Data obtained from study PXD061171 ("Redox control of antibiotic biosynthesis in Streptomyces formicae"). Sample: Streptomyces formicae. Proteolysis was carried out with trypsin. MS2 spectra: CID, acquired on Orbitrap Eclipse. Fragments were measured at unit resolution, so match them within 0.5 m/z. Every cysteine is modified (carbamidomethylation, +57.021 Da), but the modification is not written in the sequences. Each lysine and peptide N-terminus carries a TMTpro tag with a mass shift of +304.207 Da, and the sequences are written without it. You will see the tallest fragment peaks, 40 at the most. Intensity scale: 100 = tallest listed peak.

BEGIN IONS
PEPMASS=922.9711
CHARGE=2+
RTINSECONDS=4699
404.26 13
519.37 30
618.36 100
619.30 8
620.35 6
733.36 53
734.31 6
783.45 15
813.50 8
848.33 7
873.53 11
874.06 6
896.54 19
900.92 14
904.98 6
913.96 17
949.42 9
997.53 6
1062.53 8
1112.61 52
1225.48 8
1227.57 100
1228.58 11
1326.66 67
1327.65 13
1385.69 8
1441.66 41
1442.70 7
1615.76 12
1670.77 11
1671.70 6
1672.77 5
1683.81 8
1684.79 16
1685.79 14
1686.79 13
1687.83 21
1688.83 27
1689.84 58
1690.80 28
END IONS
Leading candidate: VDTYLTDDGTWVR
Match confidence: 0.99
PTMs: only the fixed ones
Elemental formula: C76[13C]7H126N18[15N]2O27
Precursor error: -0.0 ppm
Share of listed intensity explained: 72%
Backbone bonds with an ion: 10 of 12
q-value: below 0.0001
Protein: Methyltransferase domain-containing protein (KY5_1944c, A0A291Q5S7)
Species: Streptomyces formicae
Fragment annotation: b1 = 404.26; b2 = 519.37; y5 = 618.36; y5 isotope = 619.30; b3 = 620.35; y6 = 733.36; y6 isotope = 734.31; b4 = 783.45; y7 = 848.33; b5 = 896.54; precursor-H2O 2+ = 913.96; y8 = 949.42; b6 = 997.53; y9 = 1062.53; b7 = 1112.61; y10 = 1225.48; b8 = 1227.57; b8 isotope = 1228.58; y11 = 1326.66; y11 isotope = 1327.65; b10 = 1385.69; y12 = 1441.66; y12 isotope = 1442.70; b12 = 1670.77; b12 isotope = 1671.70